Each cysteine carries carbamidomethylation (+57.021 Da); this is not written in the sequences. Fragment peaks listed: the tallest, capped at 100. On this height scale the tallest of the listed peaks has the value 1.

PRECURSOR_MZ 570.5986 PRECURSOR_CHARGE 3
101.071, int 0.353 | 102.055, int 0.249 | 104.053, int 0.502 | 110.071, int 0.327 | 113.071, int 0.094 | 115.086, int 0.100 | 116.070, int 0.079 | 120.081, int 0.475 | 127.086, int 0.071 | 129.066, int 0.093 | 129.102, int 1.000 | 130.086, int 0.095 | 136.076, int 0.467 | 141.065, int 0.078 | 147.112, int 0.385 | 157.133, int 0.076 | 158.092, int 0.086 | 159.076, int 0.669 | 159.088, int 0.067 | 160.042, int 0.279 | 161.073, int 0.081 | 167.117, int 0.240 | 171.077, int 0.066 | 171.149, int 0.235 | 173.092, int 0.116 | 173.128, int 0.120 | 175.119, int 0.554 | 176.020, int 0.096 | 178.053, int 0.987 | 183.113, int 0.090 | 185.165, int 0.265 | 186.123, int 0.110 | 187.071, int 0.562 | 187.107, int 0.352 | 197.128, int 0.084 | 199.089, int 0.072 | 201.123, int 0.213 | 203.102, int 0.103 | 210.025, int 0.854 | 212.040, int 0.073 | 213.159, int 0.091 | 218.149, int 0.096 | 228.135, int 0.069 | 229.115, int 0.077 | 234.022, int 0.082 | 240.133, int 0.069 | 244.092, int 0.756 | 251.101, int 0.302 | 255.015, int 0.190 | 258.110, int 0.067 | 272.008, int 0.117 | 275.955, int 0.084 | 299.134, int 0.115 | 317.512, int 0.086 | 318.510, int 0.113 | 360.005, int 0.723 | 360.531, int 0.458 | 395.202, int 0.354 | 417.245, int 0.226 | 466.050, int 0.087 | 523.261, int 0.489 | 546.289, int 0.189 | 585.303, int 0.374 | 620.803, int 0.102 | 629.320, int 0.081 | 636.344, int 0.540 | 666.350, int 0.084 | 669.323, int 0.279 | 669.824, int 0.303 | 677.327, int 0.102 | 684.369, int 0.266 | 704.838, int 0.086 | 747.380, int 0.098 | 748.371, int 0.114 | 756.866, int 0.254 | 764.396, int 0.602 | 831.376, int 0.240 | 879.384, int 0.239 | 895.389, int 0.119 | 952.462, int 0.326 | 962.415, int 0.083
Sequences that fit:
1. GKDGVGAVM(ox)DSMELER | 85%
2. other | 15%
Mods: oxidation on M9
Formula: C68H116N20O27S2
Mass error: -1.2 ppm
Matched intensity: 15%
Bonds covered: 8 of 15
Order not shown by the fragments: G1-K2, D3-A7, D10-S11, L14-E15
Ions assigned: 102.055 [immonium E], 104.053 [immonium M], 158.092 [y1-NH3], 171.077 [b4-NH3(2+)], 175.119 [y1], 186.123 [b2], 417.245 [y3], 546.289 [y4], 585.303 [b7], 666.350 [b8-H2O], 677.327 [y5], 684.369 [b8], 879.384 [y7]

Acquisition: The study's record names Homo sapiens and Mus musculus. Sample details: material: heart; time: adult (90 days); extract: mitochondria-enriched protein extract. Cleavage enzyme: trypsin. Spectrometer: Q Exactive.